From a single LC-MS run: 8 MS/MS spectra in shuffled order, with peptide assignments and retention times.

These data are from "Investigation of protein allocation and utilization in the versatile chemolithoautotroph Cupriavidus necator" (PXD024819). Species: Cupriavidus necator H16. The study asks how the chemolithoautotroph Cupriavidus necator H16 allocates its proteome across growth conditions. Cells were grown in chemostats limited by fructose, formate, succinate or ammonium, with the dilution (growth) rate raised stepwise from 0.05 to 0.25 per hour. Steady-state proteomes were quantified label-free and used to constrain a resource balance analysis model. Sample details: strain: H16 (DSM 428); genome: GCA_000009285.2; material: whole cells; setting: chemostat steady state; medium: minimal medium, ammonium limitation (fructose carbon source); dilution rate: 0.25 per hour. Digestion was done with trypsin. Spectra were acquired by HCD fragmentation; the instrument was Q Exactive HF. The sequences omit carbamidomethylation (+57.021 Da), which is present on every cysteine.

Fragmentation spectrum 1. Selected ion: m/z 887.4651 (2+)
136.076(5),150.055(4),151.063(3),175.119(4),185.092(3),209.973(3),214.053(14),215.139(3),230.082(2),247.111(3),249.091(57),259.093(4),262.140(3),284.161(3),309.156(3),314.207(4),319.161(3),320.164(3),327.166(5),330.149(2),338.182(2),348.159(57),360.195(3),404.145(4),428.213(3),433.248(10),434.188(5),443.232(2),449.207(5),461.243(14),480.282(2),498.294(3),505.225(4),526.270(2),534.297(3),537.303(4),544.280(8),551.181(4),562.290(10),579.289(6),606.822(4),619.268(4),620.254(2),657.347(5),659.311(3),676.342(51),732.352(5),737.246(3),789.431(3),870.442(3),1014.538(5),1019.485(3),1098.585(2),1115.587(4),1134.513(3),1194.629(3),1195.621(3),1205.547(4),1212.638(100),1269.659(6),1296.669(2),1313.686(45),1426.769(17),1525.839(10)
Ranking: {"TM(ox)VITPTQPLPPGSYR": "high"}
Ions assigned: {"175.119": "y1 +R", "338.182": "y2 +Y", "579.289": "y5 +PGS", "676.342": "y6 +P", "789.431": "y7 +L", "1014.538": "y9 +QP", "1115.587": "y10 +T", "1212.638": "y11 +P", "606.822": "y11++", "1313.686": "y12 +T", "657.347": "y12++", "1426.769": "y13 +I", "1525.839": "y14 +V", "249.091": "b2 +TM(ox)", "348.159": "b3 +V", "461.243": "b4 +I", "562.290": "b5 +T", "1098.585": "b10", "659.311": "y6-NH3", "1194.629": "y11-H2O", "1296.669": "y12-NH3", "185.092": "b2-CH4SO", "284.161": "b3-CH4SO", "330.149": "b3-H2O", "443.232": "b4-H2O", "498.294": "b5-CH4SO", "544.280": "b5-H2O", "870.442": "b8-H2O", "320.164": "a3", "433.248": "a4", "534.297": "a5", "215.139": "internal-IT", "247.111": "internal-M(ox)V", "309.156": "internal-PTQ-H2O", "314.207": "internal-VIT", "327.166": "internal-PTQ", "360.195": "internal-M(ox)VI", "428.213": "internal-TPTQ", "537.303": "internal-PTQPL", "136.076": "Imm-Y"}
Recorded at 38.7 min

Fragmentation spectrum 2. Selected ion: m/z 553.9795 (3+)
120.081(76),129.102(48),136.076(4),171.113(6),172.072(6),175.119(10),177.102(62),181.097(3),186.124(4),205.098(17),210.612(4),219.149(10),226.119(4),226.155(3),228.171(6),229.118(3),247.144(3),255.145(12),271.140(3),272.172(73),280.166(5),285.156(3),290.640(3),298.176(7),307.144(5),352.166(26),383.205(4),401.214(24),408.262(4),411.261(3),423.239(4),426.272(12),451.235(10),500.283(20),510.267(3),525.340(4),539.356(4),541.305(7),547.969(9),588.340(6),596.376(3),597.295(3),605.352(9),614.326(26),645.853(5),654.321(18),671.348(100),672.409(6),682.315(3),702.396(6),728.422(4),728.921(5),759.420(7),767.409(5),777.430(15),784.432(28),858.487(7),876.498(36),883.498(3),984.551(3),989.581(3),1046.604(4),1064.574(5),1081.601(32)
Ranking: {"GFFVKPTVLGNVEPR": "high"}
Ions assigned: {"175.119": "y1 +R", "272.172": "y2 +P", "401.214": "y3 +E", "500.283": "y4 +V", "614.326": "y5 +N", "671.348": "y6 +G", "784.432": "y7 +L", "883.498": "y8 +V", "984.551": "y9 +T", "1081.601": "y10 +P", "541.305": "y10++", "605.352": "y11++ +K", "728.422": "y13++ +FV", "205.098": "b2 +GF", "352.166": "b3 +F", "451.235": "b4 +V", "777.430": "b7 +KPT", "876.498": "b8 +V", "989.581": "b9 +L", "1046.604": "b10 +G", "255.145": "y2-NH3", "383.205": "y3-H2O", "597.295": "y5-NH3", "654.321": "y6-NH3", "767.409": "y7-NH3", "1064.574": "y10-NH3", "759.420": "b7-H2O", "858.487": "b8-H2O", "177.102": "a2", "423.239": "a4", "171.113": "internal-LG", "172.072": "internal-GN", "219.149": "internal-FV-CO", "226.155": "internal-KP", "228.171": "internal-VK", "229.118": "internal-VE", "247.144": "internal-FV", "271.140": "internal-GNV", "280.166": "internal-PTV-H2O", "285.156": "internal-LGN", "298.176": "internal-PTV", "411.261": "internal-PTVL", "426.272": "internal-VKPT", "120.081": "Imm-F", "728.921": "y13++ isotope"}
Recorded at 44.1 min

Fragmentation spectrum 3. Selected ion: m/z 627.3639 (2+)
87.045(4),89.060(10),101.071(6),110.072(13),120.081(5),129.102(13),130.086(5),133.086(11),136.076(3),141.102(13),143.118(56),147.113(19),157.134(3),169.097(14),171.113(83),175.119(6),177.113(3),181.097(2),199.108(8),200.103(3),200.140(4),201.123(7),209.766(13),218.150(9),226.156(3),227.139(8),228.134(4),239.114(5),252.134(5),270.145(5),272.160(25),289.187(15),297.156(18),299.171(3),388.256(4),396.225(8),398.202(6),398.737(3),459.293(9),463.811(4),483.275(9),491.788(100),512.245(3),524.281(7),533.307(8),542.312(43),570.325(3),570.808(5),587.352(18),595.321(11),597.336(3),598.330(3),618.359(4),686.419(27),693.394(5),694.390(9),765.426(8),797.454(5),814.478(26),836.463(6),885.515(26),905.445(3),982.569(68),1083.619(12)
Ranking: {"AVTPAQVQAVAAK": "high"}
Ions assigned: {"147.113": "y1 +K", "218.150": "y2 +A", "289.187": "y3 +A", "388.256": "y4 +V", "459.293": "y5 +A", "587.352": "y6 +Q", "686.419": "y7 +V", "814.478": "y8 +Q", "885.515": "y9 +A", "982.569": "y10 +P", "491.788": "y10++", "1083.619": "y11 +T", "542.312": "y11++", "171.113": "b2 +AV", "272.160": "b3 +T", "129.102": "y1-H2O", "130.086": "y1-NH3", "200.140": "y2-H2O", "201.123": "y2-NH3", "570.325": "y6-NH3", "797.454": "y8-NH3", "483.275": "y10-NH3++", "533.307": "y11-H2O++", "143.118": "a2", "618.359": "precursor-H2O++", "141.102": "internal-PA-CO", "169.097": "internal-PA", "181.097": "internal-TP-H2O", "199.108": "internal-TP", "200.103": "internal-AQ", "228.134": "internal-QV", "252.134": "internal-TPA-H2O", "270.145": "internal-TPA", "297.156": "internal-PAQ", "299.171": "internal-AQV", "396.225": "internal-PAQV", "398.202": "internal-TPAQ", "524.281": "internal-PAQVQ", "595.321": "internal-PAQVQA", "101.071": "Imm-Q"}
Recorded at 29.2 min

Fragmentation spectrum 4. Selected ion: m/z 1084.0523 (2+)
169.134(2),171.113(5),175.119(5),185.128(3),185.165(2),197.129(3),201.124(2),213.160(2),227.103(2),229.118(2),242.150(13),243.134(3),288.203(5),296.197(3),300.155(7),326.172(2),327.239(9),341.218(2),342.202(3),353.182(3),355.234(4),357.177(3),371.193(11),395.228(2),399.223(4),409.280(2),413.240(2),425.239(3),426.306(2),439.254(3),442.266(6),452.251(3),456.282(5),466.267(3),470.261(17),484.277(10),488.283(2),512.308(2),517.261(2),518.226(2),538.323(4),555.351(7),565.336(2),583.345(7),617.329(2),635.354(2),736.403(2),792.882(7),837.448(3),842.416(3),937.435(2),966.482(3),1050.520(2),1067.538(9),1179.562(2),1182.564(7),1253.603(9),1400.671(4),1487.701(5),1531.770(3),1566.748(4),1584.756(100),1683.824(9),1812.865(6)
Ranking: {"LAGIEVPSFADTETTFAELR": "high"}
Ions assigned: {"175.119": "y1 +R", "288.203": "y2 +L", "488.283": "y4 +AE", "635.354": "y5 +F", "736.403": "y6 +T", "837.448": "y7 +T", "966.482": "y8 +E", "1067.538": "y9 +T", "1182.564": "y10 +D", "1253.603": "y11 +A", "1400.671": "y12 +F", "1487.701": "y13 +S", "1584.756": "y14 +P", "792.882": "y14++", "1683.824": "y15 +V", "842.416": "y15++", "1812.865": "y16 +E", "185.128": "b2 +LA", "242.150": "b3 +G", "355.234": "b4 +I", "484.277": "b5 +E", "583.345": "b6 +V", "1050.520": "y9-NH3", "1566.748": "y14-H2O", "466.267": "b5-H2O", "565.336": "b6-H2O", "327.239": "a4", "456.282": "a5", "555.351": "a6", "169.134": "internal-VP-CO", "171.113": "internal-GI", "197.129": "internal-VP", "201.124": "internal-EV-CO", "229.118": "internal-EV", "243.134": "internal-IE", "300.155": "internal-GIE", "326.172": "internal-EVP", "342.202": "internal-IEV", "371.193": "internal-AGIE", "399.223": "internal-GIEV", "439.254": "internal-IEVP", "518.226": "internal-PSFAD"}
Recorded at 62.9 min

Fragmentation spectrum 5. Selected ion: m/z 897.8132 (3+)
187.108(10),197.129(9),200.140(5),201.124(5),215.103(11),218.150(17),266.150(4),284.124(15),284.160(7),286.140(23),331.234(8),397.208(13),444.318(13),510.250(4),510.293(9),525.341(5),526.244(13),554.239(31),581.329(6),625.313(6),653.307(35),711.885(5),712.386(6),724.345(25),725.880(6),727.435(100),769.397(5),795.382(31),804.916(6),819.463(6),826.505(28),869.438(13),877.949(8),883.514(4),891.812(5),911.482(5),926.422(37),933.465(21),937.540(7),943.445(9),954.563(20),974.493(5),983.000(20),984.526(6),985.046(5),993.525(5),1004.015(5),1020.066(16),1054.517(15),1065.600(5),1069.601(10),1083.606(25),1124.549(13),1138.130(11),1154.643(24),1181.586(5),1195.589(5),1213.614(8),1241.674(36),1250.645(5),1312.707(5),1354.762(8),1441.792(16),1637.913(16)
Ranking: {"DVAMHVAAMKPVSLSAEQVPADLIAK": "high"}
Ions assigned: {"218.150": "y2 +AK", "331.234": "y3 +I", "444.318": "y4 +L", "727.435": "y7 +PAD", "826.505": "y8 +V", "954.563": "y9 +Q", "1083.606": "y10 +E", "1154.643": "y11 +A", "1241.674": "y12 +S", "1354.762": "y13 +L", "1441.792": "y14 +S", "1637.913": "y16 +PV", "819.463": "y16++", "883.514": "y17++ +K", "1020.066": "y20++ +AAM", "1069.601": "y21++ +V", "1138.130": "y22++ +H", "215.103": "b2 +DV", "286.140": "b3 +A", "554.239": "b5 +MH", "653.307": "b6 +V", "724.345": "b7 +A", "795.382": "b8 +A", "926.422": "b9 +M", "1054.517": "b10 +K", "1250.645": "b12 +PV", "725.880": "b14++ +SL", "769.397": "b15++ +S", "804.916": "b16++ +A", "869.438": "b17++ +E", "933.465": "b18++ +Q", "983.000": "b19++ +V", "1124.549": "b22++ +PAD", "200.140": "y2-H2O", "201.124": "y2-NH3", "937.540": "y9-NH3", "1065.600": "y10-H2O", "974.493": "b19-NH3++", "187.108": "a2", "526.244": "a5", "625.313": "a6", "891.812": "precursor-H2O+++", "197.129": "internal-PV", "266.150": "internal-PVS-H2O", "284.124": "internal-PAD", "284.160": "internal-PVS", "397.208": "internal-PADL", "510.293": "internal-PADLI", "581.329": "internal-PADLIA"}
Recorded at 48.6 min

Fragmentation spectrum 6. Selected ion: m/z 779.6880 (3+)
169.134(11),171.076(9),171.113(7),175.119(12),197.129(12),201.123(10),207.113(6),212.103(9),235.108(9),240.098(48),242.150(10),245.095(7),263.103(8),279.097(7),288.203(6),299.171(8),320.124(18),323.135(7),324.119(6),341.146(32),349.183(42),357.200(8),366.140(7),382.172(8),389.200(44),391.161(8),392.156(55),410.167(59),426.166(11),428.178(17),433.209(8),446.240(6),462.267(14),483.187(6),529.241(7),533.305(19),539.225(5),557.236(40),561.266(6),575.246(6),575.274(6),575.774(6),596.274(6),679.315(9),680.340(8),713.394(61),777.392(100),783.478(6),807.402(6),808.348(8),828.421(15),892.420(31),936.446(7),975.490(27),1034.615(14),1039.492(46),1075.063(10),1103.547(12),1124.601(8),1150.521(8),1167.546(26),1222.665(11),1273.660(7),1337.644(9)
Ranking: {"(pyro)-QQTSFYDFGLQFDPM(ox)AISSR": "high"}
Ions assigned: {"175.119": "y1 +R", "349.183": "y3 +SS", "462.267": "y4 +I", "533.305": "y5 +A", "680.340": "y6 +M(ox)", "777.392": "y7 +P", "389.200": "y7++", "892.420": "y8 +D", "1039.492": "y9 +F", "1167.546": "y10 +Q", "1337.644": "y12 +GL", "240.098": "b2 +(pyro)-QQ", "341.146": "b3 +T", "428.178": "b4 +S", "575.246": "b5 +F", "713.394": "y7-CH4SO", "357.200": "y7-CH4SO++", "828.421": "y8-CH4SO", "975.490": "y9-CH4SO", "1103.547": "y10-CH4SO", "1150.521": "y10-NH3", "575.274": "y10-H2O++", "1273.660": "y12-CH4SO", "323.135": "b3-H2O", "324.119": "b3-NH3", "410.167": "b4-H2O", "557.236": "b5-H2O", "212.103": "a2", "171.113": "internal-GL", "201.123": "internal-IS", "207.113": "internal-SF-CO", "235.108": "internal-SF", "242.150": "internal-LQ", "245.095": "internal-PM(ox)", "263.103": "internal-DF", "279.097": "internal-YD", "299.171": "internal-GLQ", "320.124": "internal-DFG", "391.161": "internal-QFD", "426.166": "internal-FYD", "433.209": "internal-DFGL", "446.240": "internal-FGLQ", "483.187": "internal-YDFG", "575.774": "y10-H2O++ isotope"}
Recorded at 71.8 min

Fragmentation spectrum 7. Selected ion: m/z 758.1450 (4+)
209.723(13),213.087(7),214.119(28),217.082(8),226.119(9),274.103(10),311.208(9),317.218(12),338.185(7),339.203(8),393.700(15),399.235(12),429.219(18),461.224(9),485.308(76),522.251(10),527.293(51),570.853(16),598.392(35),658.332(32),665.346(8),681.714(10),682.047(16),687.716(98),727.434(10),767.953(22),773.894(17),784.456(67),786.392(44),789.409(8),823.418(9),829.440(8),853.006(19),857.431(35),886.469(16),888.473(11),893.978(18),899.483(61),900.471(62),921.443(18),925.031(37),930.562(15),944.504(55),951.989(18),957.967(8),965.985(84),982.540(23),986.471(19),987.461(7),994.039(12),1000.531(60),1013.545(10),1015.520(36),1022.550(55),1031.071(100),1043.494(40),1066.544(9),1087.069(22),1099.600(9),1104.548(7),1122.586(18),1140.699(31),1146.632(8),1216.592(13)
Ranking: {"RIEQMQAEGVTFRPGVMVTDGELPAGIK": "high"}
Ions assigned: {"317.218": "y3 +GIK", "485.308": "y5 +PA", "598.392": "y6 +L", "727.434": "y7 +E", "784.456": "y8 +G", "899.483": "y9 +D", "1000.531": "y10 +T", "1099.600": "y11 +V", "893.978": "y17++", "944.504": "y18++ +T", "994.039": "y19++ +V", "1022.550": "y20++ +G", "1087.069": "y21++ +E", "1122.586": "y22++ +A", "399.235": "b3 +RIE", "527.293": "b4 +Q", "658.332": "b5 +M", "786.392": "b6 +Q", "393.700": "b6++", "857.431": "b7 +A", "429.219": "b7++", "986.471": "b8 +E", "1043.494": "b9 +G", "522.251": "b9++", "773.894": "b13++", "900.471": "b16++ +PGV", "965.985": "b17++ +M", "1015.520": "b18++ +V", "1216.592": "b22++", "1013.545": "y20-H2O++", "829.440": "a7", "217.082": "internal-TD", "226.119": "internal-PAG", "274.103": "internal-TDG", "339.203": "internal-LPAG"}
Recorded at 45.7 min

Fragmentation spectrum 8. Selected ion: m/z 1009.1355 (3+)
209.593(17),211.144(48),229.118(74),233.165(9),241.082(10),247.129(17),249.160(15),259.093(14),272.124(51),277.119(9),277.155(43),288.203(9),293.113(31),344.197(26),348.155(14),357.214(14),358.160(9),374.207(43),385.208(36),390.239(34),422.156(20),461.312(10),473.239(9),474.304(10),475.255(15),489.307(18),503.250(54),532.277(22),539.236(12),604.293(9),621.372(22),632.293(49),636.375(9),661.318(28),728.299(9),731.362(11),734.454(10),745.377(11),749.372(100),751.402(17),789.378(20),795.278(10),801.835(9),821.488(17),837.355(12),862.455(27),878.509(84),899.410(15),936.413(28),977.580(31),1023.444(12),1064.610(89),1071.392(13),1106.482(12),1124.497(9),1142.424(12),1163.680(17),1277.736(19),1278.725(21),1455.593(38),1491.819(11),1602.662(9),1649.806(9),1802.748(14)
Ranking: {"AAEIFEQM(ox)STSEDFAEFLTLPLYEEV": "high"}
Ions assigned: {"247.129": "y2 +EV", "539.236": "y4 +YE", "749.372": "y6 +PL", "862.455": "y7 +L", "272.124": "b3 +AAE", "385.208": "b4 +I", "532.277": "b5 +F", "661.318": "b6 +E", "789.378": "b7 +Q", "936.413": "b8 +M(ox)", "1023.444": "b9 +S", "1124.497": "b10 +T", "1455.593": "b13 +SED", "1602.662": "b14 +F", "1802.748": "b16 +AE", "229.118": "y2-H2O", "358.160": "y3-H2O", "731.362": "y6-H2O", "1106.482": "b10-H2O", "357.214": "a4", "348.155": "internal-FAE", "374.207": "internal-PLY", "422.156": "internal-YEE", "503.250": "internal-PLYE", "632.293": "internal-PLYEE"}
Likely interfering peptide: YLLVFDPLDGSSNIDVNVSVGSIFSVLR [z=3] - b2 277.155, y2 288.203, b3 390.239, y4 474.304, b4 489.307, y5 621.372, b5 636.375, y6 734.454, b6 751.402, y7 821.488, y8 878.509, y9 977.580, y10 1064.610, y11 1163.680, y14 1491.819, b15 1649.806
Recorded at 86.4 min